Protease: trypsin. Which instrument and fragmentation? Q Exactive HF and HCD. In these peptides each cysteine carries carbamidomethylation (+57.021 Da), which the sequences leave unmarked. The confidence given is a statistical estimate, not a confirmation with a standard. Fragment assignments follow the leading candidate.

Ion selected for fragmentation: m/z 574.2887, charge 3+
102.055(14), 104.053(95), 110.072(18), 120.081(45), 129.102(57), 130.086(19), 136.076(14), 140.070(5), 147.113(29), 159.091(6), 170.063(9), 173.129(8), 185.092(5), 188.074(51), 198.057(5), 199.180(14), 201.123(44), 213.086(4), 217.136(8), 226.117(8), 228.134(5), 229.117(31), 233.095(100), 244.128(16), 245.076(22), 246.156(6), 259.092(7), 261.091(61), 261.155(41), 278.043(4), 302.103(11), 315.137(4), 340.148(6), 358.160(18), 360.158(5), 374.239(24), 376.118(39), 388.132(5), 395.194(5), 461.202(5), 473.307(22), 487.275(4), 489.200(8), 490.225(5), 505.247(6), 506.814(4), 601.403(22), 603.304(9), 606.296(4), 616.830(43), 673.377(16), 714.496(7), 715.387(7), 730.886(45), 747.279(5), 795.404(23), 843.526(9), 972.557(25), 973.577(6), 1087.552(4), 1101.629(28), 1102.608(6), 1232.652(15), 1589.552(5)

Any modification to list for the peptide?
No, nothing to report.

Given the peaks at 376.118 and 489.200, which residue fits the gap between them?
The gap comes to 113.082. The residue that fits is leucine or isoleucine (L/I), residue mass 113.084.

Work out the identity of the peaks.
147.11	y1
261.16	y2
374.24	y3
473.31	y4
601.40	y5
714.50	y6
843.53	y7
1232.65	y10
616.83	y10²⁺
673.38	y11²⁺
730.89	y12²⁺
795.40	y13²⁺
261.09	b2
376.12	b3
489.20	b4
129.10	y1-H2O
130.09	y1-NH3
244.13	y2-NH3
233.10	a2
201.12	internal DL-CO
228.13	internal IN
229.12	internal DL
245.08	internal ED
259.09	internal EE
340.15	internal EDL-H2O
358.16	internal EDL
360.16	internal DLM
388.13	internal EEE
102.06	immonium E
104.05	immonium M

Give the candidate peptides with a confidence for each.
MEDLMEEEIKVINK
Estimated confidence: 99%
Alternatives: none

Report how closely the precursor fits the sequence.
The calculated m/z is 574.2880, so the error is +1.1 ppm.

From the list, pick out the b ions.
b2, b3 and b4.